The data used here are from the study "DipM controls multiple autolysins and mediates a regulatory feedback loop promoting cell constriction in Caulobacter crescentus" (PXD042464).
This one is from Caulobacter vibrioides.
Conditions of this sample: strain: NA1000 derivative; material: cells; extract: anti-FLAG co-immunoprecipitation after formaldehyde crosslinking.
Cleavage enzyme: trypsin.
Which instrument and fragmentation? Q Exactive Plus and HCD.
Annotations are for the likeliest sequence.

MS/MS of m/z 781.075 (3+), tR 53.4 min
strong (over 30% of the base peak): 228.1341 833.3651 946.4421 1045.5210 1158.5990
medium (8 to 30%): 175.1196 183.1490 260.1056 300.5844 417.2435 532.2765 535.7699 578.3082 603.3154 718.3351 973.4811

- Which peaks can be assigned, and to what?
  175.1196 (y1 +R), 417.2435 (y3 +LE), 532.2765 (y4 +D), 603.3154 (y5 +A), 718.3351 (y6 +D), 833.3651 (y7 +D), 946.4421 (y8 +L), 1045.5210 (y9 +V), 1158.5990 (y10 +I), 228.1341 (b2 +VQ), 973.4811 (b9), 535.7699 (b10^2+ +P)

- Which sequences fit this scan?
  VQLEM(+15.99)GGKNPLIVLDDADLER (99%)

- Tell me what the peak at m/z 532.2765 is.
  m/z 532.2765 = y4; the last 4 residues (DLER), charge 1+.

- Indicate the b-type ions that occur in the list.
  b2, b9 and b10.